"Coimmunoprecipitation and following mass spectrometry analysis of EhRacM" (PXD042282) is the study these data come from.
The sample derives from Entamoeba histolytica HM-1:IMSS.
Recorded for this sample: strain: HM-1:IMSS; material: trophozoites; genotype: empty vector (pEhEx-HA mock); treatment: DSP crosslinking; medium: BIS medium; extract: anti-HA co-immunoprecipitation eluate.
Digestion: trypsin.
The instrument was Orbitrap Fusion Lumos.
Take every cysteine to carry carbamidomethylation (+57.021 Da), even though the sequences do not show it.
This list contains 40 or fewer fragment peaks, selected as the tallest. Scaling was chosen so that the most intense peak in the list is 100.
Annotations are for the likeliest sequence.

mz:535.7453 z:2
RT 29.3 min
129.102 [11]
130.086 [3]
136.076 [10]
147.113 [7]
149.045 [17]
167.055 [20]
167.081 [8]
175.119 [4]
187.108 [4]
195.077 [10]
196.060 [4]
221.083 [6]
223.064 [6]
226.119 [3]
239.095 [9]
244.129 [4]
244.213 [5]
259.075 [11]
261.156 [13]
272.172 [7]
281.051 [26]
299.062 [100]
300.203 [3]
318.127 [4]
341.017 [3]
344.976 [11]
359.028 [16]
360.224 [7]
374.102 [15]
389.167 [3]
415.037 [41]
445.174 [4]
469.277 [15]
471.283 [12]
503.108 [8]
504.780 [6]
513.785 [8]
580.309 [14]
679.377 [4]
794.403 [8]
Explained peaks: 147.113 y1, 261.156 y2, 360.224 y3, 580.309 y5, 679.377 y6, 794.403 y7, 129.102 y1-H2O, 130.086 y1-NH3, 244.129 y2-NH3, 259.075 b2-H2O, 374.102 b3-H2O, 136.076 imm(Y)
Proposed sequence: EM[+15.9949]DVGYVNK
Posterior probability: 99%
Close rivals: -
Mods: oxidation on M2 | Molecular formula: C45H71N11O17S | Theoretical neutral mass: 1069.4750 Da | Precursor error: +1.0 ppm | Explained intensity: 22% | Bonds covered: 6 of 8 | From protein: Phosphoribulokinase /uridine kinase family protein (EHI_087540, C4LXT6) | Taxon: Entamoeba histolytica